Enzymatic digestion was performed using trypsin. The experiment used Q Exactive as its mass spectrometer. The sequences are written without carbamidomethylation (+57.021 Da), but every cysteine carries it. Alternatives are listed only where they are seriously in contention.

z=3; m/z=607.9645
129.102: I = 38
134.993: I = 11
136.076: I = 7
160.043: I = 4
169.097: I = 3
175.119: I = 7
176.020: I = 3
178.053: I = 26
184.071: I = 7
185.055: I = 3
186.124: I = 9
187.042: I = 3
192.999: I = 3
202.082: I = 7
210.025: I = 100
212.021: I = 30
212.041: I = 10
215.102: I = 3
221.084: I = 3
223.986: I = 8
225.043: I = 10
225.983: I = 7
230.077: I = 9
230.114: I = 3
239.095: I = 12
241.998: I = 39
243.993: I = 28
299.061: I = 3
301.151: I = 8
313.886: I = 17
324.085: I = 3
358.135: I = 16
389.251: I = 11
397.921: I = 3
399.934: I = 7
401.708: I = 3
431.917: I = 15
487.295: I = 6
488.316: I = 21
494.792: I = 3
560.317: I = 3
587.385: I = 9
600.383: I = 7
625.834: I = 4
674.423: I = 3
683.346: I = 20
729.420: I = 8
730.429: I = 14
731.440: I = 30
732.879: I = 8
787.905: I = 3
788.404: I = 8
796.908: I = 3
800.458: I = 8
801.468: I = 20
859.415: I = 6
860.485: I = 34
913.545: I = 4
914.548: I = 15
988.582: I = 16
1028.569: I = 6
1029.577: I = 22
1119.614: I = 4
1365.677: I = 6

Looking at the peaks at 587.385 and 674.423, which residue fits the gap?
A residue mass of 87.032, that of serine (S), matches the observed gap of 87.038.

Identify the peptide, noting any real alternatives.
NDQVDMMKEGSVVTLR (almost certain, 99%)

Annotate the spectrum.
y1 at 175.119; y3 at 389.251; y4 at 488.316; y5 at 587.385; y6 at 674.423; y7 at 731.440; y8 at 860.485; y9 at 988.582; y9++ at 494.792; y10 at 1119.614; y10++ at 560.317; y11++ at 625.834; y12 at 1365.677; y12++ at 683.346; y13++ at 732.879; y14++ at 796.908; b2 at 230.077; b3 at 358.135; y3-H2O++ at 186.124; y14-H2O++ at 787.905; y14-NH3++ at 788.404; a2 at 202.082
Looks chimeric with: GKDLAELIAAGR (2+), giving b3 at 301.151; y5 at 487.295; y6 at 600.383; y7 at 729.420; y8 at 800.458; y9 at 913.545; y10 at 1028.569